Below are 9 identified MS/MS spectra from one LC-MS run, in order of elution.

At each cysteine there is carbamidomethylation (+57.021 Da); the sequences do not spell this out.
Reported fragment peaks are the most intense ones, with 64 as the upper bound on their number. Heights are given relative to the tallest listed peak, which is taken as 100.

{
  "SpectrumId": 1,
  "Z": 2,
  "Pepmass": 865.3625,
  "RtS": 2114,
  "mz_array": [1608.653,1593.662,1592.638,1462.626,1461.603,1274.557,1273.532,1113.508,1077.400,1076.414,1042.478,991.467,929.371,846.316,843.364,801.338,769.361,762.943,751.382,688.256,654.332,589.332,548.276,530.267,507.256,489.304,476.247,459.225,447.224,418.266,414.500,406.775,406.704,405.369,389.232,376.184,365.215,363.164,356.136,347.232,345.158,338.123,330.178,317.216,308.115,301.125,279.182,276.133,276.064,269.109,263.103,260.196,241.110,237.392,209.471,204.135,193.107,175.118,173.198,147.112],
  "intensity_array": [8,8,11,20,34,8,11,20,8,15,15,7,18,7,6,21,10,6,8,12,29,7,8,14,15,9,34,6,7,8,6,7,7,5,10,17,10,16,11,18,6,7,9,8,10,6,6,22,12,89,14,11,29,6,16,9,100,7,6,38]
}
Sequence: HMSTCALCDFCSLK (99%)
Modified residues: only the fixed ones
Calculated mass: 1728.7092 Da
Error: +0.7 ppm
Precursor neutral mass: 1728.710 Da
Residues whose order the peaks leave open: none
Marked peaks: y_1 +K (147.11), y_2 +L (260.20), y_3 +S (347.23), y_4 +C (507.26), y_5 +F (654.33), y_6 +D (769.36), y_7 +C (929.37), y_8 +L (1042.48), y_9 +A (1113.51), y_10 +C (1273.53), y_12 +ST (1461.60), y_13 +M (1592.64), b_2 +HM (269.11), b_3 +S (356.14), b_6 +TCA (688.26), b_7 +L (801.34), b_9 +CD (1076.41), b_3-H2O (338.12), a_2 (241.11), internal DF (263.10), internal CD (276.06), internal CAL (345.16)

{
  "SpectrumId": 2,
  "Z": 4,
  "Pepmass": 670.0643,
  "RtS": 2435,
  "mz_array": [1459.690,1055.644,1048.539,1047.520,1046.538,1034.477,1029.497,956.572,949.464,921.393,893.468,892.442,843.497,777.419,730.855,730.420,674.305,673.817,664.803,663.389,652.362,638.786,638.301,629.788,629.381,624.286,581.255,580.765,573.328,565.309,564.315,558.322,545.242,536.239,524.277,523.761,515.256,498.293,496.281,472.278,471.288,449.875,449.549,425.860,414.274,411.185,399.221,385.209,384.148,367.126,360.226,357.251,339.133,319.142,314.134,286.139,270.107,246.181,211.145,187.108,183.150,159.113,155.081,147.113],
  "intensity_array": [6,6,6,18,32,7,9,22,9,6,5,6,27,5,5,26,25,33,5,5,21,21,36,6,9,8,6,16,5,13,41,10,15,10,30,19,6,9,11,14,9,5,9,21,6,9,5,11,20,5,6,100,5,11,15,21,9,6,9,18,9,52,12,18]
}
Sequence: LMYEHNLQRTACNMTYGSFGGVK (90%)
Modified residues: only the fixed ones
Calculated mass: 2676.2247 Da
Error: +1.3 ppm
Precursor neutral mass: 2676.228 Da
Residues whose order the peaks leave open: L1-H5, N6-Q8, R9-C12, M14-F19
Marked peaks: y_1 +K (147.11), y_2 +V (246.18), y_4 +GG (360.23), y_10^2 (523.76), y_11^2 +N (580.77), b_5 (674.31), b_8 +NLQ (1029.50)

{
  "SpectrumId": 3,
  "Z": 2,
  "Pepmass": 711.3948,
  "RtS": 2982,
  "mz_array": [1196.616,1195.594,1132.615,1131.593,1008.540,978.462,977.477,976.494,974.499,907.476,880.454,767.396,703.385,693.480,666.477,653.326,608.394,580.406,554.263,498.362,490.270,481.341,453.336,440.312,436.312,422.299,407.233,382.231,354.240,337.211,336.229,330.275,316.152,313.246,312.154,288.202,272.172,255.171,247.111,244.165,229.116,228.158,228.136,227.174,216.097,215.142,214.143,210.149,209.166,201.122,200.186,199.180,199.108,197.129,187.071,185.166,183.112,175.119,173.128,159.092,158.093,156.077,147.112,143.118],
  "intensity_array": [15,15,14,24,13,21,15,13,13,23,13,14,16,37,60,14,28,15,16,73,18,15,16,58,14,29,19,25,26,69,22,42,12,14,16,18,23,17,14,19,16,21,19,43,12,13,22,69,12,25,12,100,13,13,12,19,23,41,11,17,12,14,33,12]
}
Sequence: ILSDLNLVM(+15.99)YPK (90%)
Modified residues: oxidation on M9
Calculated mass: 1420.7636 Da
Error: +8.1 ppm
Precursor neutral mass: 1420.775 Da
Residues whose order the peaks leave open: S3-L5, N6-L7
Marked peaks: y_1 +K (147.11), y_2 +P (244.17), y_3 +Y (407.23), y_4 +M(+15.99) (554.26), y_5 +V (653.33), y_7 +NL (880.45), y_10 +SDL (1195.59), b_2 +IL (227.17), y_10-CH4SO (1131.59), b_2-H2O (209.17), a_2 (199.18), a_2+i (200.19)

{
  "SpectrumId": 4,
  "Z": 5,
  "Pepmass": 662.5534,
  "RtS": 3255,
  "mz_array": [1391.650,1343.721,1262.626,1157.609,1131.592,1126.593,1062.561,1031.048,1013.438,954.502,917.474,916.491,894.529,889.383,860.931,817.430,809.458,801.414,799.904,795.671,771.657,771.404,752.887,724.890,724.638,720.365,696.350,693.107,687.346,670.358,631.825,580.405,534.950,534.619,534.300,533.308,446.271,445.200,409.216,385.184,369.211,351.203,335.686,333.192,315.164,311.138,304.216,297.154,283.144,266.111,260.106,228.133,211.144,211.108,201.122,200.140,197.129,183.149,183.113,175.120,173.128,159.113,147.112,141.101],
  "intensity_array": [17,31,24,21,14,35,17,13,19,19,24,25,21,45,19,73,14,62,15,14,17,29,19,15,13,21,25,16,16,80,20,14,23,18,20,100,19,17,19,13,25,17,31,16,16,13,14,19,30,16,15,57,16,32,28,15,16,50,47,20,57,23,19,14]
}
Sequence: LNSVQSSERPLFLVHPIEGSTTVFHSLASR (90%)
Modified residues: none
Calculated mass: 3307.7313 Da
Error: -0.2 ppm
Precursor neutral mass: 3307.731 Da
Residues whose order the peaks leave open: L1-N2, V4-H15, G19-T22, A28-S29
Marked peaks: y_1 +R (175.12), y_3 +AS (333.19), y_4 +L (446.27), y_5 +S (533.31), y_6 +H (670.36), y_6^2 (335.69), y_7 +F (817.43), y_7^2 (409.22), y_8 +V (916.49), y_12 (1262.63), y_12^2 (631.83), y_13^2 +E (696.35), y_14^2 +I (752.89), y_15^2 +P (801.41), y_15^3 (534.62), b_2 +LN (228.13), b_3 +S (315.16), y_13-H2O^2 (687.35), y_16-H2O^2 (860.93), b_2-NH3 (211.11), b_3-H2O (297.15), a_2 (200.14), internal TV-CO (173.13), internal TV-H2O (183.11), internal PL-CO (183.15), internal TV (201.12), internal PL (211.14), y_15^3+i (534.95)

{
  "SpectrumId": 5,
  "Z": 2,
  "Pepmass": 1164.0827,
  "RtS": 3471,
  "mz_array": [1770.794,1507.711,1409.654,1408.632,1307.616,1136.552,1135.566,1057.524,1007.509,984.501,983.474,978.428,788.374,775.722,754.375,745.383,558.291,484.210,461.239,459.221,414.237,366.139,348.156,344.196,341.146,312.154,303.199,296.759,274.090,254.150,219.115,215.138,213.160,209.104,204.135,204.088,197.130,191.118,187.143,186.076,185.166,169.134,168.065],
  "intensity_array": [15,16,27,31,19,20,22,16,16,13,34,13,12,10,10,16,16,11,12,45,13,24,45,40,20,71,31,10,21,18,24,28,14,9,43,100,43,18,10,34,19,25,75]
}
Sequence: ITFPVDFVTGDKFDENAQVGK (90%)
Modified residues: none
Calculated mass: 2326.1481 Da
Error: +1.2 ppm
Precursor neutral mass: 2326.151 Da
Residues whose order the peaks leave open: I1-T2, P4-F7, V8-T9, G10-D11, K12-D14, E15-Q18, G20-K21
Marked peaks: y_2 +GK (204.14), y_3 +V (303.20), y_7 (745.38), y_10 +KFD (1135.57), y_12 +GD (1307.62), y_14 +VT (1507.71), y_14^2 (754.38), y_18^2 (983.47), b_2 +IT (215.14), y_4-NH3 (414.24), b_2-H2O (197.13), b_3-H2O (344.20), a_2 (187.14), internal PVD (312.15), internal FPVD (459.22), internal VDFV (461.24), internal PVDFV (558.29)

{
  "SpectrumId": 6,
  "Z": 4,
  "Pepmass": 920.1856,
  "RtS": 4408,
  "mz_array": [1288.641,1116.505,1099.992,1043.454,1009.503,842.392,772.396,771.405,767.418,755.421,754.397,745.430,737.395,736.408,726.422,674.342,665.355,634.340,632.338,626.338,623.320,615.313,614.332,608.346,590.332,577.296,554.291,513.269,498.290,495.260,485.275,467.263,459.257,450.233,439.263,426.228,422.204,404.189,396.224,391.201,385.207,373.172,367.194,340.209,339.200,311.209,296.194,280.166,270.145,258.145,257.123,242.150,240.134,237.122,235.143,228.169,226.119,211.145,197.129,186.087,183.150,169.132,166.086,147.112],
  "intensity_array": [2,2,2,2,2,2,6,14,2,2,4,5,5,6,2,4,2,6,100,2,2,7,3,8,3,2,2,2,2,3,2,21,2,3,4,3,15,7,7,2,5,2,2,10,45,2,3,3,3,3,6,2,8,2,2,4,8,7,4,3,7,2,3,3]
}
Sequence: GTVYPVVYVDDSAILDCQFSEFYHTPPPGFEK (90%)
Modified residues: only the fixed ones
Calculated mass: 3676.7072 Da
Error: +1.7 ppm
Precursor neutral mass: 3676.713 Da
Residues whose order the peaks leave open: G1-V3, Y4-I14, D16-Y23, H24-T25, P28-E31
Marked peaks: y_1 +K (147.11), y_5 (577.30), y_6 +P (674.34), y_7 +P (771.41), y_9 +HT (1009.50), y_17^2 (1043.45), y_18^2 +L (1099.99), b_3 +GTV (258.15), b_3-H2O (240.13)

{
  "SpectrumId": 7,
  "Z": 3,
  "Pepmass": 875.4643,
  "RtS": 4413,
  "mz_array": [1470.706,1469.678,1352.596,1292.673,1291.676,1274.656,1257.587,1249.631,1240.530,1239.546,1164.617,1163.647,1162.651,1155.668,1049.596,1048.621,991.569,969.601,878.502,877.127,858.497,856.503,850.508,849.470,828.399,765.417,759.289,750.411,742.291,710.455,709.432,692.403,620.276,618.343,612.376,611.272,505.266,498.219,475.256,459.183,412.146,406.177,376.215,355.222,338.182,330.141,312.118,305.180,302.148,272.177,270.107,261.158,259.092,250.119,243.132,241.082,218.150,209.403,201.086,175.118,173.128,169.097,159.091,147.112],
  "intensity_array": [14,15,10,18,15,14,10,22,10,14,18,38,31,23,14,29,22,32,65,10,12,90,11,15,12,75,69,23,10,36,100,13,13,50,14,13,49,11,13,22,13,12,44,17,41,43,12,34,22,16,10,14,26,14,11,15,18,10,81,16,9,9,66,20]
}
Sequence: AMGINNTHTDTTIVWIFPPQVLR (90%)
Modified residues: none
Calculated mass: 2623.3581 Da
Error: +4.9 ppm
Precursor neutral mass: 2623.371 Da
Residues whose order the peaks leave open: A1-V14, P19-L22
Marked peaks: y_1 +R (175.12), y_5 (612.38), y_6 +P (709.43), y_6^2 (355.22), y_7 +F (856.50), y_8 +I (969.60), y_9 +W (1155.67), b_14 (1469.68), b_15^2 +W (828.40), y_6-NH3 (692.40), b_12-H2O (1239.55), b_12-NH3 (1240.53), b_12-H2O^2 (620.28), internal NNT (330.14), imm(W) (159.09)

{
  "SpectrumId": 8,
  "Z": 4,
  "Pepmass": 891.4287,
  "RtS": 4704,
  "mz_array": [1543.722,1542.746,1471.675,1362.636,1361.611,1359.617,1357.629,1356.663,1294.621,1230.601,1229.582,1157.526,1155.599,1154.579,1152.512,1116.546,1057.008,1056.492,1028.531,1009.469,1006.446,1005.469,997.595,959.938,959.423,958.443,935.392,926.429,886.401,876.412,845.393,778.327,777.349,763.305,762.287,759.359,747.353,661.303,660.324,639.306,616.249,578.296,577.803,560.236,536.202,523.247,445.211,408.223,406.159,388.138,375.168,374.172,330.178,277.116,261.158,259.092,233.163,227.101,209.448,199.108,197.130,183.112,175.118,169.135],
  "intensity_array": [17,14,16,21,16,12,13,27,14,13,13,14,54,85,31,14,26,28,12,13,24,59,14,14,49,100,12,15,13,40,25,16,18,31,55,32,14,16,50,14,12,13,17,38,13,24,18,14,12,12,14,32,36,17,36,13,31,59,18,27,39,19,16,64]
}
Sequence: IFEEEEVEFISVPVPEFADSDPANIVHDFNK (90%)
Modified residues: none
Calculated mass: 3561.6828 Da
Error: +0.8 ppm
Precursor neutral mass: 3561.686 Da
Residues whose order the peaks leave open: I1-F2, E3-V7, E8-F9, I10-V12, P13-V14, P15-E16, S20-D21, P22-H27, F29-K31
Marked peaks: y_3 +FNK (408.22), y_4 +D (523.25), y_10 (1154.58), y_10^2 (577.80), y_12 +SD (1356.66), y_13 +D (1471.68), y_14 +A (1542.75), y_15^2 +F (845.39), y_17^2 +PE (958.44), y_17^3 (639.31), y_19^2 +PV (1056.49), b_2 +IF (261.16), b_7 (876.41), b_9 +EF (1152.51), a_2 (233.16), internal PEF (374.17), internal FEE (406.16), internal PEFA (445.21), internal PEFAD (560.24)

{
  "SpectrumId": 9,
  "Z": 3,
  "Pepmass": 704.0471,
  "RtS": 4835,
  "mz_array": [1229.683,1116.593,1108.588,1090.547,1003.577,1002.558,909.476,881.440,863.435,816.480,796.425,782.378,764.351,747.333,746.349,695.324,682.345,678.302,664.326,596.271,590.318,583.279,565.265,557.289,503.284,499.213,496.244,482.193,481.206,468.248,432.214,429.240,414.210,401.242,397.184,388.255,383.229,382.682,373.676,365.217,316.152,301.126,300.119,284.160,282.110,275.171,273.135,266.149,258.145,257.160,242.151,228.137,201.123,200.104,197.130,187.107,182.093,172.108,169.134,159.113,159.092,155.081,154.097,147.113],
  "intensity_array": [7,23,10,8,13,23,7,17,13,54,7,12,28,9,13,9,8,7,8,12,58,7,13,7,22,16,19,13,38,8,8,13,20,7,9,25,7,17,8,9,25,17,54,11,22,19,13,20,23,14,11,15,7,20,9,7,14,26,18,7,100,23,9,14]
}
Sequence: QAPSDPVSVLNWLLSDLQK (99%)
Modified residues: none
Calculated mass: 2109.1106 Da
Error: +4.2 ppm
Precursor neutral mass: 2109.119 Da
Residues whose order the peaks leave open: Q1-A2, P3-D5
Marked peaks: y_1 +K (147.11), y_2 +Q (275.17), y_3 +L (388.26), y_4 +D (503.28), y_5 +S (590.32), y_7 +LL (816.48), y_8 +W (1002.56), y_9 +N (1116.59), y_10 +L (1229.68), b_2 +QA (200.10), b_5 +PSD (499.21), b_6 +P (596.27), b_7 +V (695.32), b_8 +S (782.38), b_9 +V (881.44), y_2-H2O (257.16), y_2-NH3 (258.15), b_2-H2O (182.09), b_5-H2O (481.21), b_5-NH3 (482.19), b_7-NH3 (678.30), b_8-H2O (764.35), b_9-H2O (863.44), b_11-H2O (1090.55), a_2 (172.11), internal VS-CO (159.11), internal PV-CO (169.13), internal VS (187.11), internal PV (197.13), internal LS (201.12), internal LQ (242.15), internal PVS-H2O (266.15), internal PSD-H2O (282.11), internal PVS (284.16), internal PSD (300.12), internal LSD (316.15), internal PVSV (383.23), internal LNW (414.21), imm(W) (159.09)

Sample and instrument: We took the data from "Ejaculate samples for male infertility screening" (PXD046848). Sample from Homo sapiens. The study compares the proteome of whole ejaculate with the proteomes of seminal plasma and spermatozoa separated from the same ejaculate. The aim is to judge whether ejaculate can serve as a simple specimen for protein markers of male fertility. Semen came from three healthy normozoospermic fertile donors; each fraction was measured by label-free shotgun proteomics with technical replicate injections. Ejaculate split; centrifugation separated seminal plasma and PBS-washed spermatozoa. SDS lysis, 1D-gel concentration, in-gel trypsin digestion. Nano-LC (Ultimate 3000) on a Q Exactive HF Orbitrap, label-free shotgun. Conditions of this sample: material: spermatozoa; clinical group: healthy normozoospermic fertile. Protease: trypsin. Source instrument: Q Exactive HF.